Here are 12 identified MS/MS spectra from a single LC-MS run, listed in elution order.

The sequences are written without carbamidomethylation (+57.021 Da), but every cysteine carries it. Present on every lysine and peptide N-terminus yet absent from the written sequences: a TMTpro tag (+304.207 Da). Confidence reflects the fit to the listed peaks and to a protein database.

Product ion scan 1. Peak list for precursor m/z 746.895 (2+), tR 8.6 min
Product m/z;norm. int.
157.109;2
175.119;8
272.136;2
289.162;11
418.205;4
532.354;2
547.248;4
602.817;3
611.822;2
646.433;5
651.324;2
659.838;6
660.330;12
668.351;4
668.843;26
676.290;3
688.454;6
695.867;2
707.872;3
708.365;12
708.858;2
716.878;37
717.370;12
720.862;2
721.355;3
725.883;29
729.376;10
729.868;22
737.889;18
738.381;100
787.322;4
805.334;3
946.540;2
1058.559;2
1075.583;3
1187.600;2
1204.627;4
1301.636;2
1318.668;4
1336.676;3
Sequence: ARREEEENR
Reliability: 0.99
Not ruled out: none found
Monoisotopic mass: 1491.7715 Da; Protein: Troponin T, cardiac muscle (Tnnt2, P50752)
Assignments:
| m/z | ion |
|---|---|
| 175.119 | y1 |
| 289.162 | y2 |
| 418.205 | y3 |
| 547.248 | y4 |
| 676.290 | y5 |
| 805.334 | y6 |
| 532.354 | b2 |
| 688.454 | b3 |
| 946.540 | b5 |
| 1075.583 | b6 |
| 1204.627 | b7 |
| 602.817 | b7++ |
| 1318.668 | b8 |
| 659.838 | b8++ |
| 157.109 | y1-H2O |
| 272.136 | y2-NH3 |
| 787.322 | y6-H2O |
| 1058.559 | b6-NH3 |
| 1187.600 | b7-NH3 |
| 1301.636 | b8-NH3 |
| 651.324 | b8-NH3++ |
| 737.889 | precursor-H2O++ |
| 738.381 | precursor-NH3++ |

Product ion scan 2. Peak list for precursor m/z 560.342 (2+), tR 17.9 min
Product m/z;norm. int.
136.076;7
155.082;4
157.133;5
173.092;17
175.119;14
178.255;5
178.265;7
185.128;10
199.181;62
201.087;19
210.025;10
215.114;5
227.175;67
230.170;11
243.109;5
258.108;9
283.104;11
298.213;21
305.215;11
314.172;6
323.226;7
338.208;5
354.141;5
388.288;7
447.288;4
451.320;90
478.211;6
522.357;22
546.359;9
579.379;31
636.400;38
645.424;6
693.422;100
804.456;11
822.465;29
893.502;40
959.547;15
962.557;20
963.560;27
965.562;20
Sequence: AAVVQTAR
Reliability: 0.90
Not ruled out: none found
Monoisotopic mass: 1118.6732 Da; Protein: Protein unc-45 homolog B (Unc45b, Q8CGY6)
Assignments:
| m/z | ion |
|---|---|
| 175.119 | y1 |
| 447.288 | b2 |
| 546.359 | b3 |
| 645.424 | b4 |
| 305.215 | cleaved tag |

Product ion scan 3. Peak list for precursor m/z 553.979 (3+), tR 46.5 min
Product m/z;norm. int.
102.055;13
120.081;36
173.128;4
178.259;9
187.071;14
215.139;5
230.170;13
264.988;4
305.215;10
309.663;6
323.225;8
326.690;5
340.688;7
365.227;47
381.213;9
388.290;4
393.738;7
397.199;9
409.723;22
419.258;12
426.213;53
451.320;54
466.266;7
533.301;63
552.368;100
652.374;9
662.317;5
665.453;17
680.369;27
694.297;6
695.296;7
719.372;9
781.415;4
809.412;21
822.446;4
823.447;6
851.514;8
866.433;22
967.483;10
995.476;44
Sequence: NNFEGEITK
Reliability: 0.99
Not ruled out: none found
Monoisotopic mass: 1658.9125 Da; Protein: Protein disulfide-isomerase (P4hb, P09103)
Assignments:
| m/z | ion |
|---|---|
| 451.320 | y1 |
| 552.368 | y2 |
| 665.453 | y3 |
| 851.514 | y5 |
| 419.258 | b1 |
| 533.301 | b2 |
| 680.369 | b3 |
| 809.412 | b4 |
| 866.433 | b5 |
| 995.476 | b6 |
| 652.374 | a3 |
| 781.415 | a4 |
| 967.483 | a6 |
| 187.071 | internal EG |
| 215.139 | internal IT |
| 102.055 | imm. E |
| 120.081 | imm. F |
| 305.215 | cleaved tag |

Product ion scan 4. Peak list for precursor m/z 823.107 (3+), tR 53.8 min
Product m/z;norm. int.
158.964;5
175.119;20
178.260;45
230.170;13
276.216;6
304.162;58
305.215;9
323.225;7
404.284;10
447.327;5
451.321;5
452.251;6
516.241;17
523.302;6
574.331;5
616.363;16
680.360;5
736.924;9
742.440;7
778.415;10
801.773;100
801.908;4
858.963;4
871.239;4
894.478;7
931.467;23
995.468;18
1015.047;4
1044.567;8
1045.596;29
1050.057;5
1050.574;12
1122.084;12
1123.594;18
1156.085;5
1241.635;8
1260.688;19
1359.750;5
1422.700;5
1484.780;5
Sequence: M(ox)LDAEDIVNTPKPDER
Reliability: 0.99
Not ruled out: none found
Monoisotopic mass: 2466.2921 Da; Protein: Alpha-actinin-2 (Actn2, Q9JI91)
Assignments:
| m/z | ion |
|---|---|
| 175.119 | y1 |
| 304.162 | y2 |
| 516.241 | y4 |
| 1045.596 | y6 |
| 523.302 | y6++ |
| 1260.688 | y8 |
| 1359.750 | y9 |
| 736.924 | y10++ |
| 858.963 | y12++ |
| 894.478 | y13++ |
| 452.251 | b1 |
| 680.360 | b3 |
| 995.468 | b6 |
| 1422.700 | b10 |
| 616.363 | b3-CH4SO |
| 931.467 | b6-CH4SO |
| 801.773 | precursor-CH4SO+++ |
| 742.440 | internal PKPD |
| 305.215 | cleaved tag |

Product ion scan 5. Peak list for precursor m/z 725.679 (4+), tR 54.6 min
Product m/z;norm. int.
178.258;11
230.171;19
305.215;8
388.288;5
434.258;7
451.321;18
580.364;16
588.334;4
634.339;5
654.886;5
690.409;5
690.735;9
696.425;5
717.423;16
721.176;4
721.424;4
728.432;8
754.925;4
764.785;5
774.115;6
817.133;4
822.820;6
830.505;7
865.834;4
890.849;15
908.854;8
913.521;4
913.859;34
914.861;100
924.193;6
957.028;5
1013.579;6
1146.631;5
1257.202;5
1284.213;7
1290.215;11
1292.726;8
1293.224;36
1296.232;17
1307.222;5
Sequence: EAELKEAEKELHEK
Reliability: 0.99
Not ruled out: none found
Monoisotopic mass: 2898.6809 Da
Assignments:
| m/z | ion |
|---|---|
| 451.321 | y1 |
| 580.364 | y2 |
| 717.423 | y3 |
| 830.505 | y4 |
| 696.425 | y6++ |
| 822.820 | y13+++ |
| 434.258 | b1 |
| 634.339 | b3 |
| 654.886 | b6++ |
| 690.409 | b7++ |
| 754.925 | b8++ |
| 690.735 | b10+++ |
| 728.432 | b11+++ |
| 774.115 | b12+++ |
| 817.133 | b13+++ |
| 721.176 | precursor-H2O++++ |
| 721.424 | precursor-NH3++++ |
| 305.215 | cleaved tag |

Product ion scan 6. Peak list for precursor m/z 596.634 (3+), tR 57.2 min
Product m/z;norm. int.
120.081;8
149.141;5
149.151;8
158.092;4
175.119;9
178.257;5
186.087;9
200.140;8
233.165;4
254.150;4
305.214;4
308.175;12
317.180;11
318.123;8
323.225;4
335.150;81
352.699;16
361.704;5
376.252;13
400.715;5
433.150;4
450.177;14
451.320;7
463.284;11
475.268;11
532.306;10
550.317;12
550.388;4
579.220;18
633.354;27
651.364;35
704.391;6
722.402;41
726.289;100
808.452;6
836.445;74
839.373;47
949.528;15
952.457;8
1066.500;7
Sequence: ASSTANLIFEDCR
Reliability: 0.99
Not ruled out: none found
Monoisotopic mass: 1786.8844 Da; Protein: Short-chain specific acyl-CoA dehydrogenase, mitochondrial (Acads, Q07417)
Assignments:
| m/z | ion |
|---|---|
| 175.119 | y1 |
| 335.150 | y2 |
| 450.177 | y3 |
| 579.220 | y4 |
| 726.289 | y5 |
| 839.373 | y6 |
| 952.457 | y7 |
| 1066.500 | y8 |
| 376.252 | b1 |
| 463.284 | b2 |
| 550.317 | b3 |
| 651.364 | b4 |
| 722.402 | b5 |
| 836.445 | b6 |
| 949.528 | b7 |
| 158.092 | y1-NH3 |
| 318.123 | y2-NH3 |
| 433.150 | y3-NH3 |
| 532.306 | b3-H2O |
| 633.354 | b4-H2O |
| 704.391 | b5-H2O |
| 808.452 | a6 |
| 186.087 | internal AN |
| 120.081 | imm. F |
| 305.214 | cleaved tag |

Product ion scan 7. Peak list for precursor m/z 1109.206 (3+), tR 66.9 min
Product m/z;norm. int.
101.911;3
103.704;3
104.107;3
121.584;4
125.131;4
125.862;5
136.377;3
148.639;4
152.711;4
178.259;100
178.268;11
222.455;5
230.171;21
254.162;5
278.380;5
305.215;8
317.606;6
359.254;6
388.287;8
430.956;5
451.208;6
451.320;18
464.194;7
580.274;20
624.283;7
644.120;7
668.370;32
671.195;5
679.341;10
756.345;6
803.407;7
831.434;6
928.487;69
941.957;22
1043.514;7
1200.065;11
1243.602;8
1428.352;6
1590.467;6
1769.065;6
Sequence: CDVCKEGFYDLSAEDPYGCK
Reliability: 0.90
Not ruled out: none found
Monoisotopic mass: 3324.5923 Da; Protein: Laminin subunit beta-1 (Lamb1, P02469)
Assignments:
| m/z | ion |
|---|---|
| 451.320 | y1 |
| 668.370 | y3 |
| 831.434 | y4 |
| 928.487 | y5 |
| 1043.514 | y6 |
| 1243.602 | y8 |
| 580.274 | b2 |
| 679.341 | b3 |
| 941.957 | b10++ |
| 305.215 | cleaved tag |

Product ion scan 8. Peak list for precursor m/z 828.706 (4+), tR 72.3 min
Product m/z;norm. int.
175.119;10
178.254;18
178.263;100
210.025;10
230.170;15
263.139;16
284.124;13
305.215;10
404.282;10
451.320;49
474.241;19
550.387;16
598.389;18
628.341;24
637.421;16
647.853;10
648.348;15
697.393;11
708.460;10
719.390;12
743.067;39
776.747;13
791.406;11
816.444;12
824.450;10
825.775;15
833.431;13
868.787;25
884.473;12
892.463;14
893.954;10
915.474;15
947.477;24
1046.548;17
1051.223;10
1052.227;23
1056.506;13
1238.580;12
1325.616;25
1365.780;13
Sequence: VAADVKEYERENVDTFEASVK
Reliability: 0.90
Not ruled out: none found
Monoisotopic mass: 3310.7867 Da
Assignments:
| m/z | ion |
|---|---|
| 451.320 | y1 |
| 550.387 | y2 |
| 637.421 | y3 |
| 708.460 | y4 |
| 884.473 | y17+++ |
| 404.282 | b1 |
| 743.067 | b14+++ |
| 776.747 | b15+++ |
| 825.775 | b16+++ |
| 868.787 | b17+++ |
| 892.463 | b18+++ |
| 824.450 | precursor-NH3++++ |
| 305.215 | cleaved tag |

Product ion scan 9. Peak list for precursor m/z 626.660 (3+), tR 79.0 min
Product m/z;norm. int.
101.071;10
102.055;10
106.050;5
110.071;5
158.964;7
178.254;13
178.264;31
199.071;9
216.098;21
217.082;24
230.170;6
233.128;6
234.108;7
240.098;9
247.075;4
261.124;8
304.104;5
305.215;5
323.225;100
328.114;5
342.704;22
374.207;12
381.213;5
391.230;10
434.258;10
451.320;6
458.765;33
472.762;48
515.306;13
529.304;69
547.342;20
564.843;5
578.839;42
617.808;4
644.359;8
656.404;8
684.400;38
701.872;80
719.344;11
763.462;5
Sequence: EIHPYLVMDLEQS
Reliability: 0.99
Not ruled out: none found
Monoisotopic mass: 1876.9565 Da; Protein: Apoptosis-associated speck-like protein containing a CARD (Pycard, Q9EPB4)
Assignments:
| m/z | ion |
|---|---|
| 106.050 | y1 |
| 234.108 | y2 |
| 434.258 | b1 |
| 547.342 | b2 |
| 684.400 | b3 |
| 342.704 | b3++ |
| 391.230 | b4++ |
| 472.762 | b5++ |
| 529.304 | b6++ |
| 578.839 | b7++ |
| 644.359 | b8++ |
| 701.872 | b9++ |
| 216.098 | y2-H2O |
| 217.082 | y2-NH3 |
| 656.404 | a3 |
| 233.128 | internal PY-CO |
| 247.075 | internal MD |
| 261.124 | internal PY |
| 374.207 | internal PYL |
| 719.344 | internal PYLVMD |
| 101.071 | imm. Q |
| 102.055 | imm. E |
| 110.071 | imm. H |
| 305.215 | cleaved tag |

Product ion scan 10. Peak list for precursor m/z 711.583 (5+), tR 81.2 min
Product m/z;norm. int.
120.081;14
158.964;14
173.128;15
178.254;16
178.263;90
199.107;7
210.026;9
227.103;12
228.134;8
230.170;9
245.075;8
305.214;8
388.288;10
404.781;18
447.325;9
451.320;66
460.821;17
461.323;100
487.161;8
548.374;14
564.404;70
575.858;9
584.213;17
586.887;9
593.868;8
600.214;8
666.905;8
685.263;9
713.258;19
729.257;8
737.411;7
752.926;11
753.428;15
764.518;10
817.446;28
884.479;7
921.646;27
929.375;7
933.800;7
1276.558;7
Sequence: KAIPPGCGDEPEEEDESILDTVIK
Reliability: 0.90
Not ruled out: none found
Monoisotopic mass: 3552.8691 Da; Protein: Complexin-1 (Cplx1, P63040)
Assignments:
| m/z | ion |
|---|---|
| 451.320 | y1 |
| 564.404 | y2 |
| 764.518 | y4 |
| 404.781 | b2++ |
| 921.646 | b3 |
| 461.323 | b3++ |
| 586.887 | b6++ |
| 666.905 | b7++ |
| 752.926 | b9++ |
| 817.446 | b10++ |
| 199.107 | internal EP-CO |
| 227.103 | internal EP |
| 245.075 | internal DE |
| 487.161 | internal PGCGD |
| 584.213 | internal PPGCGD |
| 600.214 | internal PEEED |
| 729.257 | internal PEEEDE |
| 305.214 | cleaved tag |
| 753.428 | b9++ isotope |

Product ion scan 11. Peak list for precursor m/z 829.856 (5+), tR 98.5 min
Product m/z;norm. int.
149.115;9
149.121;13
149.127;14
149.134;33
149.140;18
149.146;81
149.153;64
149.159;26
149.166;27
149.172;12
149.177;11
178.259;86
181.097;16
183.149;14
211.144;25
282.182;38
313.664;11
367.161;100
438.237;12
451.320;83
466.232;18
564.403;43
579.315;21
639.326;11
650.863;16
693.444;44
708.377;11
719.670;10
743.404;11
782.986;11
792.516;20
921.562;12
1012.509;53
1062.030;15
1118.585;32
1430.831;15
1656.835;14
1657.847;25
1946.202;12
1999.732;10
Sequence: EAVRPSAVGEGQGDPPGDVLPTPLAPMPLAEVELK
Reliability: 0.90
Not ruled out: none found
Monoisotopic mass: 4144.2375 Da; Protein: GRIP1-associated protein 1 (Gripap1, Q8VD04)
Assignments:
| m/z | ion |
|---|---|
| 451.320 | y1 |
| 564.403 | y2 |
| 693.444 | y3 |
| 792.516 | y4 |
| 921.562 | y5 |
| 1430.831 | y10 |
| 650.863 | b10++ |
| 743.404 | b12++ |
| 1657.847 | b14 |
| 1012.509 | b18++ |
| 1062.030 | b19++ |
| 1118.585 | b20++ |
| 282.182 | internal PLA |
| 367.161 | internal GDPP |
| 466.232 | internal PPGDV |
| 579.315 | internal PPGDVL |

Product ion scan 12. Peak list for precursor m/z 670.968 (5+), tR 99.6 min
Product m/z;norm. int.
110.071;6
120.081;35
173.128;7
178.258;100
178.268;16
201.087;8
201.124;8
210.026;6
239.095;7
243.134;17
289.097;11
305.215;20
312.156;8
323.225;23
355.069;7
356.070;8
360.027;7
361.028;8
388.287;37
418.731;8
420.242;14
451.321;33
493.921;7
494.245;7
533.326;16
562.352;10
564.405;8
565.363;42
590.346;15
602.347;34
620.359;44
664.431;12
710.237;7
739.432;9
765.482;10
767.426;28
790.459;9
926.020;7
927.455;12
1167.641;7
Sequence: DLSFCQAELEADLEKVETVNK
Reliability: 0.90
Not ruled out: none found
Monoisotopic mass: 3349.7897 Da; Protein: Sorbin and SH3 domain-containing protein 1 (Sorbs1, Q62417)
Assignments:
| m/z | ion |
|---|---|
| 451.321 | y1 |
| 565.363 | y2 |
| 664.431 | y3 |
| 765.482 | y4 |
| 420.242 | b1 |
| 533.326 | b2 |
| 620.359 | b3 |
| 767.426 | b4 |
| 927.455 | b5 |
| 602.347 | b3-H2O |
| 739.432 | a4 |
| 173.128 | internal LS-CO |
| 201.087 | internal AE |
| 201.124 | internal LS |
| 243.134 | internal EL |
| 289.097 | internal CQ |
| 562.352 | internal EK |
| 790.459 | internal DLEK |
| 120.081 | imm. F |
| 305.215 | cleaved tag |

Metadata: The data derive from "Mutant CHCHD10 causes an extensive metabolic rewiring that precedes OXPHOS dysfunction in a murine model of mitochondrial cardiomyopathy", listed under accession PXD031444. Organism of origin: Mus musculus. Sample details: material: heart. The enzyme used for digestion was trypsin. The instrument was Orbitrap Fusion Lumos, and the fragmentation method was HCD.